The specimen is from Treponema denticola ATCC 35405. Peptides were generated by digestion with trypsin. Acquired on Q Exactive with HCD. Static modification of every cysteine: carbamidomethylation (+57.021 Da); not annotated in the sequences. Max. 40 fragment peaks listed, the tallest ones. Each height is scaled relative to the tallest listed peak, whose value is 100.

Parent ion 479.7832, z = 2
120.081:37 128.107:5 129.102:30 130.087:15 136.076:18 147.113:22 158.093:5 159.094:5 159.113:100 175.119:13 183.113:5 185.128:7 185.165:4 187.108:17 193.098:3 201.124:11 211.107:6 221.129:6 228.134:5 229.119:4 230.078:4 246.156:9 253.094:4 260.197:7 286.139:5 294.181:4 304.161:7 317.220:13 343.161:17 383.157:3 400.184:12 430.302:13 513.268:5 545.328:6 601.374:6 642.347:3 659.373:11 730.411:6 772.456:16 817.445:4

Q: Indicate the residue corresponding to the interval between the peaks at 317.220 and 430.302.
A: It works out to 113.082, which fits leucine or isoleucine (L/I) (residue mass 113.084).

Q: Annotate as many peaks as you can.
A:
m/z 147.113: y1
m/z 260.197: y2
m/z 317.220: y3
m/z 430.302: y4
m/z 545.328: y5
m/z 659.373: y6
m/z 772.456: y7
m/z 187.108: b2
m/z 642.347: b6
m/z 129.102: y1-H2O
m/z 130.087: y1-NH3
m/z 159.113: a2
m/z 201.124: internal DL-CO
m/z 228.134: internal LN
m/z 229.119: internal DL
m/z 230.078: internal ND
m/z 286.139: internal DLG
m/z 343.161: internal LND
m/z 400.184: internal NDLG

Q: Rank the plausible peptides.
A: SVLNDLGIK
Confidence in the match: confident
Alternatives: none close

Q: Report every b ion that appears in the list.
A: b2 and b6.